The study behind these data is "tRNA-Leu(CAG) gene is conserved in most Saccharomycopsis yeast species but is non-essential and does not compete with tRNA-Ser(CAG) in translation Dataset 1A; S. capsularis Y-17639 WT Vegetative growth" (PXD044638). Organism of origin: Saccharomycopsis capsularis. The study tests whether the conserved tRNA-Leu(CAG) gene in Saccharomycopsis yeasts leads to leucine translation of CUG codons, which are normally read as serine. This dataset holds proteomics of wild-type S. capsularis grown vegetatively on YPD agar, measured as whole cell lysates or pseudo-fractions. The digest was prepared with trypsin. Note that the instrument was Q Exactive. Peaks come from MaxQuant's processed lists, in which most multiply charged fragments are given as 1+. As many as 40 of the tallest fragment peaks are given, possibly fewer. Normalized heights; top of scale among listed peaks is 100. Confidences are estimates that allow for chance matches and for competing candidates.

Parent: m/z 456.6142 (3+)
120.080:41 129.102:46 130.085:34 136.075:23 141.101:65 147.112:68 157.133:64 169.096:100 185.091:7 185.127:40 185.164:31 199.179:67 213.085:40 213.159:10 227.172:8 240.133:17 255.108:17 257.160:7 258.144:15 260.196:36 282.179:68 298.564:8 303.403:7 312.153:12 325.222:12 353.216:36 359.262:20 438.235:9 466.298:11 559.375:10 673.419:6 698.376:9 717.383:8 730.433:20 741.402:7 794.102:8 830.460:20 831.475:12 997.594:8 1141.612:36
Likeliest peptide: IAPALATGNTVVIK - possible; or IAPALATGNTVVLK - possible
Identified fragments (first sequence): y1-H2O at 129.102, y1-NH3 at 130.085, y1 at 147.112, a2 at 157.133, b2 at 185.127, int APA at 240.133, y2 at 260.196, b3 at 282.179, a4 at 325.222, b4 at 353.216, y3 at 359.262, b5 at 466.298, y5 at 559.375, y6 at 673.419, y7 at 730.433, y10-H2O at 997.594